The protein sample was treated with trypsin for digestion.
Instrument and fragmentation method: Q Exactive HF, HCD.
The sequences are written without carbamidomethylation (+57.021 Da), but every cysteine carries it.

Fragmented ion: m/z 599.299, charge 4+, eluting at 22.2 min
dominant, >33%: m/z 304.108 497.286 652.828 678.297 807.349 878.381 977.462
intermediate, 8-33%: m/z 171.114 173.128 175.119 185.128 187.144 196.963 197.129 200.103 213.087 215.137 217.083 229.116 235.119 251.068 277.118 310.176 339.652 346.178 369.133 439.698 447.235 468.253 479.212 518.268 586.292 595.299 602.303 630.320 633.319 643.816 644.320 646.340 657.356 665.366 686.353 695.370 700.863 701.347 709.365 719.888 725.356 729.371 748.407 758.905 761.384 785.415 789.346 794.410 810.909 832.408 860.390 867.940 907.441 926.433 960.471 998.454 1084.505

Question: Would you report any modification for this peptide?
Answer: The answer is no.

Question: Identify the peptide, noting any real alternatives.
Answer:
1. KFEEVQAQKDTLVAECAHYK (confidence 99%)

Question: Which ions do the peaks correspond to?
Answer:
310.18	y2
447.24	y3
518.27	y4
678.30	y5
339.65	y5++
807.35	y6
878.38	y7
439.70	y7++
977.46	y8
633.32	b5
761.38	b6
832.41	b7
960.47	b8
602.30	b10++
652.83	b11++
709.37	b12++
758.91	b13++
794.41	b14++
789.35	y6-H2O
643.82	b11-H2O++
644.32	b11-NH3++
700.86	b12-NH3++
785.42	b14-H2O++
171.11	internal VA
187.14	internal TL-CO
197.13	internal TL-H2O
200.10	internal QA
215.14	internal TL
217.08	internal DT
229.12	internal EV
277.12	internal FE
369.13	internal CAH

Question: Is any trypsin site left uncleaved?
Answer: 2: after K1 and K9.

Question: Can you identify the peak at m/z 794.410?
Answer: The peak at m/z 794.410 is b14++: the first 14 residues (KFEEVQAQKDTLVA), charge 2+.